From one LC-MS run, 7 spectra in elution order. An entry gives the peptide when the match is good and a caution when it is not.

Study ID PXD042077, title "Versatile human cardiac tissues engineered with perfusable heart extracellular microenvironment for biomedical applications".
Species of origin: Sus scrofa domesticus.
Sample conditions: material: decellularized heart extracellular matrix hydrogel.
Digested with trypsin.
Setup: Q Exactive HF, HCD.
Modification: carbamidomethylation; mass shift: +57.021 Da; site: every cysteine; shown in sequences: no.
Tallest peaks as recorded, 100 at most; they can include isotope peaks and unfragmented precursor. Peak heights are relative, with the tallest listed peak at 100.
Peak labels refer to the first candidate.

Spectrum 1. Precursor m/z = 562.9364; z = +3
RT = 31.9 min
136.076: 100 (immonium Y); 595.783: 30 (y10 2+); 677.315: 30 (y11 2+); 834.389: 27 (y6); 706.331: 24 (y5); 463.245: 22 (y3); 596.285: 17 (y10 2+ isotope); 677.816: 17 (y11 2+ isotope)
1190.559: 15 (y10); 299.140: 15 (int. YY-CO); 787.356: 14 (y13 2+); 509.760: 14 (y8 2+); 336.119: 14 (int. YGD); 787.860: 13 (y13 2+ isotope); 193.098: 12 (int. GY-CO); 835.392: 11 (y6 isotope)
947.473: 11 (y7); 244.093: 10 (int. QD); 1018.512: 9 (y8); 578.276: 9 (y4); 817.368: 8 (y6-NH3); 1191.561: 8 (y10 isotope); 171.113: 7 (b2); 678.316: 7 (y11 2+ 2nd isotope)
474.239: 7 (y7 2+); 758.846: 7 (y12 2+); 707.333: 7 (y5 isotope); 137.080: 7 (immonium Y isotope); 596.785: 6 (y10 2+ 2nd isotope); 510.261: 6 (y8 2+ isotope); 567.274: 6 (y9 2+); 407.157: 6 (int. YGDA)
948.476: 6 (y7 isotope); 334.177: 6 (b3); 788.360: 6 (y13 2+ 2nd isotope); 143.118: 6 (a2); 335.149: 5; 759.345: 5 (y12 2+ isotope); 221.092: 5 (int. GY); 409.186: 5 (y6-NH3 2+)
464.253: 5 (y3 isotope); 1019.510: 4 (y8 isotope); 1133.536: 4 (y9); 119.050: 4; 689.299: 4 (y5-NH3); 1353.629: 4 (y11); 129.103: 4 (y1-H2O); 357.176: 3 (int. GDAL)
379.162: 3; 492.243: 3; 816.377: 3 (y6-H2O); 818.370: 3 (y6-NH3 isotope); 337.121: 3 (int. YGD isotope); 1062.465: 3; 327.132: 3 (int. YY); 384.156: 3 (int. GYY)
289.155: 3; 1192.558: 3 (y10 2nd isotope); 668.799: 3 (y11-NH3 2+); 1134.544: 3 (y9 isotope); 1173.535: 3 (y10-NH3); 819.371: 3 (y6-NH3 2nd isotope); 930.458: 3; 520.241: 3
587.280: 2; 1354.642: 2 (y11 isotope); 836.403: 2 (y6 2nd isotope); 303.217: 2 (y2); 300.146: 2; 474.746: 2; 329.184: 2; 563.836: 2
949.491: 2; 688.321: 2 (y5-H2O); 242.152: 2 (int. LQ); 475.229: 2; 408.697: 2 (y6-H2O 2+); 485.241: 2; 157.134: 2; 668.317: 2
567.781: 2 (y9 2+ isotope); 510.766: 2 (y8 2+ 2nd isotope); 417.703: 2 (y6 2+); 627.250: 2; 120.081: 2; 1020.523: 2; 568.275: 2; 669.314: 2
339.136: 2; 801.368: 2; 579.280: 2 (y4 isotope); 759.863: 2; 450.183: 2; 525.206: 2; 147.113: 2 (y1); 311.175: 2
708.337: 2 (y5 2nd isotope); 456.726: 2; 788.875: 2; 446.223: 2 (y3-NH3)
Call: LGYYGDALQQDCRK [99%]
Formula: C72H111N21O24S
Monoisotopic mass: 1685.7832 Da
Precursor neutral mass: 1685.787 Da
Order not fixed by the main ion series: none

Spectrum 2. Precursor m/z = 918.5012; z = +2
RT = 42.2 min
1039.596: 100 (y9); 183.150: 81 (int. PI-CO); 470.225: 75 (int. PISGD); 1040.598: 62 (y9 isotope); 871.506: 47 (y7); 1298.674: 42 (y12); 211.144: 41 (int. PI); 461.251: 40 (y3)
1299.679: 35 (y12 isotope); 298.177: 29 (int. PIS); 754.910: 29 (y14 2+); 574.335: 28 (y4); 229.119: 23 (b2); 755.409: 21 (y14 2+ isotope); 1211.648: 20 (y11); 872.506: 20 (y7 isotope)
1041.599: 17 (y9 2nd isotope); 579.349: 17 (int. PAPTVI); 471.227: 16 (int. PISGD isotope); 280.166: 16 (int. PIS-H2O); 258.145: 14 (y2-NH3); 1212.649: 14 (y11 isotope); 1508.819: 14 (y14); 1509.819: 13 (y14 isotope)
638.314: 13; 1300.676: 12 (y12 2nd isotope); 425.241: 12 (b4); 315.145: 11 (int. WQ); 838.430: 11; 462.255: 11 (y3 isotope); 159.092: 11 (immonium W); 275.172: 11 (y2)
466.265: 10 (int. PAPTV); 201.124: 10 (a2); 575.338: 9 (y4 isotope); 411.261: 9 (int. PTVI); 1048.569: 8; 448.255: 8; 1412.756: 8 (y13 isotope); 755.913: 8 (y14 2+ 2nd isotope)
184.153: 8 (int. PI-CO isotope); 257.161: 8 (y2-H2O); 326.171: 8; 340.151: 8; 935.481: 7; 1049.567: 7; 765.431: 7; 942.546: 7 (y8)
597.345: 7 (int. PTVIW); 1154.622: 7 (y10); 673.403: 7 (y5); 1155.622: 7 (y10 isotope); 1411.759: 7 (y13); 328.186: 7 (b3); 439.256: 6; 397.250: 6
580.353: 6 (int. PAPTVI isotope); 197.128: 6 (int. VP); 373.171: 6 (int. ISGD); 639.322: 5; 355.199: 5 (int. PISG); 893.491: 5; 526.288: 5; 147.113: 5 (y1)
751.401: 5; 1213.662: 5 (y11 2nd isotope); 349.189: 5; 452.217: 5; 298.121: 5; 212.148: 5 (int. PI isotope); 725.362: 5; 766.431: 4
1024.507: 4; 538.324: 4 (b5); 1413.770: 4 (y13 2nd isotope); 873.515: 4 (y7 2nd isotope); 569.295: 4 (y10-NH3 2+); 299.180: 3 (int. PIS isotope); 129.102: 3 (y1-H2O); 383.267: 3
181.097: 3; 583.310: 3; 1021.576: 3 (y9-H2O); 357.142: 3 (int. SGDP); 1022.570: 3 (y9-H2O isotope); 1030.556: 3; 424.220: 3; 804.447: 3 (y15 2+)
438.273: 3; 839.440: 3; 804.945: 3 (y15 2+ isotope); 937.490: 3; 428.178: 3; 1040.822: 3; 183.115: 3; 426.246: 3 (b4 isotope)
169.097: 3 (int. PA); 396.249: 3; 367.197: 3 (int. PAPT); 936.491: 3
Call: LDVPISGDPAPTVIWQK [99%]
Formula: C85H134N20O25
Monoisotopic mass: 1834.9829 Da
Precursor neutral mass: 1834.988 Da
Order not fixed by the main ion series: L1-D2, P11-T12

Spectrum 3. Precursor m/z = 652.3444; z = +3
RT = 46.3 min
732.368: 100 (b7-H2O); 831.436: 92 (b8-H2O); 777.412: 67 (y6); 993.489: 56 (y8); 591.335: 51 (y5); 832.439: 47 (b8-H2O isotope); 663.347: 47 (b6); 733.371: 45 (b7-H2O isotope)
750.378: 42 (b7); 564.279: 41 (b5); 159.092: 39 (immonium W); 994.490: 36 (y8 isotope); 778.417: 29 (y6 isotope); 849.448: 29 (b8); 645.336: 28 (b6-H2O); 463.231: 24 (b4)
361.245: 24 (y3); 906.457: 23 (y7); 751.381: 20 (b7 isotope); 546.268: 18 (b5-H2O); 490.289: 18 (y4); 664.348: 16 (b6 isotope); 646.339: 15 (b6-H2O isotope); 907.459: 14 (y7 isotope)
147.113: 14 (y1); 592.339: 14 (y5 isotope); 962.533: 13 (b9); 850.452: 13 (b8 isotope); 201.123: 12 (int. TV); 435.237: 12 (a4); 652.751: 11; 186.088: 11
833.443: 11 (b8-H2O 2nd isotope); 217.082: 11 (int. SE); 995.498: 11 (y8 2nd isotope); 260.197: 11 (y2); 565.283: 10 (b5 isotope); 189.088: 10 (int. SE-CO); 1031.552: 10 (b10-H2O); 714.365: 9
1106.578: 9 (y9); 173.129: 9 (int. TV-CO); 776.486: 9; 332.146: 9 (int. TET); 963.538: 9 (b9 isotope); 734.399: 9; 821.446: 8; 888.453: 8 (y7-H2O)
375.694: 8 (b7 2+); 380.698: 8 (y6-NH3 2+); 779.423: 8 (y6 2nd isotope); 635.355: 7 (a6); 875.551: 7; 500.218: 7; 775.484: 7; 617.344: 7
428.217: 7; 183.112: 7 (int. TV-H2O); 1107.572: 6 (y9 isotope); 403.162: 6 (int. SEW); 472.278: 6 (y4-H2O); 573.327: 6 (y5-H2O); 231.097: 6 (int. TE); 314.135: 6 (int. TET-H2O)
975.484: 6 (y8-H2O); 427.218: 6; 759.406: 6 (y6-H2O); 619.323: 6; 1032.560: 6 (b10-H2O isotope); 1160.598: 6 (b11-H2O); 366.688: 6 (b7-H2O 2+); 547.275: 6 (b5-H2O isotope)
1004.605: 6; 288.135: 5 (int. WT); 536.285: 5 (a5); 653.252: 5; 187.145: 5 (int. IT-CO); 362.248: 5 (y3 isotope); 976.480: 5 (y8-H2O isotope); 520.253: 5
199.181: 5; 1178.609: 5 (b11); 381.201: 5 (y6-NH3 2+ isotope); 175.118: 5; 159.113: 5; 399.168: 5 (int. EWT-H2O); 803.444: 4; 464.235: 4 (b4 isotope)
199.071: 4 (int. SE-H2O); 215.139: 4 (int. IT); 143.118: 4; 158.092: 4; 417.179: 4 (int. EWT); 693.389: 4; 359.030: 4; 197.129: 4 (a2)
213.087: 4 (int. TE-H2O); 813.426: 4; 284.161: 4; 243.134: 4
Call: [-17.0265]-QITHTVSVLSEWTETLK [99%]
Formula: C88H139N21O29
Monoisotopic mass: 1954.0048 Da
Precursor neutral mass: 1954.011 Da
Order not fixed by the main ion series: Q1-H4

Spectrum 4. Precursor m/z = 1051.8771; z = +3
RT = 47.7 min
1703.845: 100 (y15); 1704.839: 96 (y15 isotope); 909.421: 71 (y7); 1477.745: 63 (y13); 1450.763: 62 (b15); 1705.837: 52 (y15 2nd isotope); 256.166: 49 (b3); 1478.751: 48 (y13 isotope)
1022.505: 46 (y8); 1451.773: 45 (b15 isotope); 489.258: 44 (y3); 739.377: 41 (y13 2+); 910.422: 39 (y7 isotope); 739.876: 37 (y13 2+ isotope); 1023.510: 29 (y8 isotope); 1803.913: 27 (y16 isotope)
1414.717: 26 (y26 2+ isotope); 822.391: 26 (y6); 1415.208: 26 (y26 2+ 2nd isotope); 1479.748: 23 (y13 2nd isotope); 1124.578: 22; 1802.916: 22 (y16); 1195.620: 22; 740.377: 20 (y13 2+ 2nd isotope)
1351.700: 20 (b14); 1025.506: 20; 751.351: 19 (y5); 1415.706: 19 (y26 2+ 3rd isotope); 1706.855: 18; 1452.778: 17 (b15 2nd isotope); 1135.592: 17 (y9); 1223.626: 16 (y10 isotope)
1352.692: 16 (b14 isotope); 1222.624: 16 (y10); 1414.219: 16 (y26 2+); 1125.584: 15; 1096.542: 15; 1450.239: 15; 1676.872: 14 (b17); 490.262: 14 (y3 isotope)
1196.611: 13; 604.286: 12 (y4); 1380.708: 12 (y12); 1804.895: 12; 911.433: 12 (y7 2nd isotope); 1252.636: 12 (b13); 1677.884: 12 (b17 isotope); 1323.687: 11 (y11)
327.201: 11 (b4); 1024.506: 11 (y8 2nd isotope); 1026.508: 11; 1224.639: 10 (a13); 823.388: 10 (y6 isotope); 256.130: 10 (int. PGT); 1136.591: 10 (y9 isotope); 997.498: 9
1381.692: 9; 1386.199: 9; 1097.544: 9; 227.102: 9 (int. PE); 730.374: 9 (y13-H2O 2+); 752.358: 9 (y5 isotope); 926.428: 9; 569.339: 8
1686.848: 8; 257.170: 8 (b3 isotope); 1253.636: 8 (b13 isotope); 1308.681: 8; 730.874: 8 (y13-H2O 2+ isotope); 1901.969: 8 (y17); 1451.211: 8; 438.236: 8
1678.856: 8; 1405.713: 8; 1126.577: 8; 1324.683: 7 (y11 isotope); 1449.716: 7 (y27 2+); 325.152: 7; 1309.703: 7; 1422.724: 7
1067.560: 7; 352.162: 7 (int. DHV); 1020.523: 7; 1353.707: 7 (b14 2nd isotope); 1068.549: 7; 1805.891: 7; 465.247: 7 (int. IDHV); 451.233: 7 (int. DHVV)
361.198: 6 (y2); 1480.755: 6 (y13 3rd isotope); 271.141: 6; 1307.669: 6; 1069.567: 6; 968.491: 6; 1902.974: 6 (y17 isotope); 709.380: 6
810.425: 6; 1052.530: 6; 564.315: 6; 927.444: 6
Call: AALAGGTTMIIDHVVPEPGTSLLSAFDQWR [99%]
Formula: C141H221N37O43S
Monoisotopic mass: 3152.5965 Da
Precursor neutral mass: 3152.609 Da
Order not fixed by the main ion series: A1-L3, G5-H13, P16-E17, W29-R30

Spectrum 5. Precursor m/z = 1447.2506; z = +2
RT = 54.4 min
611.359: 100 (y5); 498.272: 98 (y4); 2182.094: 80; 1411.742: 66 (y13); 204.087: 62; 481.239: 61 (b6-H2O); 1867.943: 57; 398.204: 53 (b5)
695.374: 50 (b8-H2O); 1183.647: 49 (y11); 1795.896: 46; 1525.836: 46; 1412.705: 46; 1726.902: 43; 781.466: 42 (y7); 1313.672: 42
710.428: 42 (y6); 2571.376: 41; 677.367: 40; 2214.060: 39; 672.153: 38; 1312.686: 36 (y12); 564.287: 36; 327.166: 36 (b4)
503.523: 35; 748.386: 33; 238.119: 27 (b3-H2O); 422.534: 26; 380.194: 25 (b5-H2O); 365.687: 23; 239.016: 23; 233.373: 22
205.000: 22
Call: TGPAATTLADGAAAEALVESSEVAVIGFFK [90%]
Formula: C129H205N31O44
Monoisotopic mass: 2892.4757 Da
Precursor neutral mass: 2892.487 Da
Order not fixed by the main ion series: T1-A4, T6-L17, S20-V23, G27-K30

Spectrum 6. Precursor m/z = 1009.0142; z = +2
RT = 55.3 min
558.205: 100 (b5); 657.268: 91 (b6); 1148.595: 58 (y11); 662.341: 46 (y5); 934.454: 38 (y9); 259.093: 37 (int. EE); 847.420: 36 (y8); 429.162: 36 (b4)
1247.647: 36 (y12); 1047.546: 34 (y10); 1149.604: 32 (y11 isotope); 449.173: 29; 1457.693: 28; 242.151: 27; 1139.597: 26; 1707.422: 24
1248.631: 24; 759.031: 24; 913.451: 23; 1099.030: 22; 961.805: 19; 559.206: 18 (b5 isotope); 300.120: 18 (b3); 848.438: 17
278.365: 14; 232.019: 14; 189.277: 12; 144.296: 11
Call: [+42.0106]-GAEEEVLVTLSGGAPWGFR [90%]
Formula: C91H137N23O29
Monoisotopic mass: 2015.9953 Da
Precursor neutral mass: 2016.014 Da
Order not fixed by the main ion series: G1-E3, G12-A14, P15-R19

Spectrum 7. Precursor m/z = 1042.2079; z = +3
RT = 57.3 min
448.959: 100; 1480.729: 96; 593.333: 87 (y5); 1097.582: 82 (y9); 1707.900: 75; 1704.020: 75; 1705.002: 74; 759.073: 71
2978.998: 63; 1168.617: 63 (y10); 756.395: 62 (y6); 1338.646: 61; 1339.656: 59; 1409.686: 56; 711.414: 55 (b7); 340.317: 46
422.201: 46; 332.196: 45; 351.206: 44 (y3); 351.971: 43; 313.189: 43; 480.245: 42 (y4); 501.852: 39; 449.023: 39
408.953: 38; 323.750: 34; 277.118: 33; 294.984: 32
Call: EGLNALITVALDGATDSSDLADLLYIEFGK [60%]
Precursor neutral mass: 3123.602 Da